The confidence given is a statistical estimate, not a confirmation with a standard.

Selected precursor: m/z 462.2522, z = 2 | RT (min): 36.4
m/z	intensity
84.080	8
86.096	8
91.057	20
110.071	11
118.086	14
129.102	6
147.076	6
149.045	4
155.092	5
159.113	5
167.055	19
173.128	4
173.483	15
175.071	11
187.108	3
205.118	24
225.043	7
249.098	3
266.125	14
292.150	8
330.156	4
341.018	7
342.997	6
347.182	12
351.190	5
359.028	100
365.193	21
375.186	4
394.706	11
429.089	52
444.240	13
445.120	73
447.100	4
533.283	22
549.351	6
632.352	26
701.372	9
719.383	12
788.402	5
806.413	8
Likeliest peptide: HQVPAVSSV (confidence 99%)
Modifications: none
Formula: C40H66N12O13
Monoisotopic mass: 922.4872 Da
Mass error: +2.8 ppm
Bond coverage: 6 of 8
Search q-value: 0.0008
Order not fixed by the main ion series: H1-Q2, P4-A5
Ions assigned: y1 = 118.09, y2 = 205.12, y3 = 292.15, b2 = 266.13, b3 = 365.19, b5 = 533.28, b6 = 632.35, b7 = 719.38, b8 = 806.41, y2-18 = 187.11, b2-17 = 249.10, b3-18 = 347.18, b7-18 = 701.37, b7-18^2 = 351.19, b8-18 = 788.40, b8-18^2 = 394.71, imm H = 110.07

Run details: The sample was sourced from Homo sapiens. Experimental condition: run type: fraction series; strain: SK-N-MC expressing HLA-A*02:01; material: cells; health: Ewing sarcoma; treatment: interferon gamma; dose: 100 IU/mL; time: 24 h; extract: HLA class I peptides (bb7.2 immunoprecipitation); fraction: 1. Measurement was carried out with no protease digestion. MS/MS on Orbitrap Fusion, fragmentation by HCD.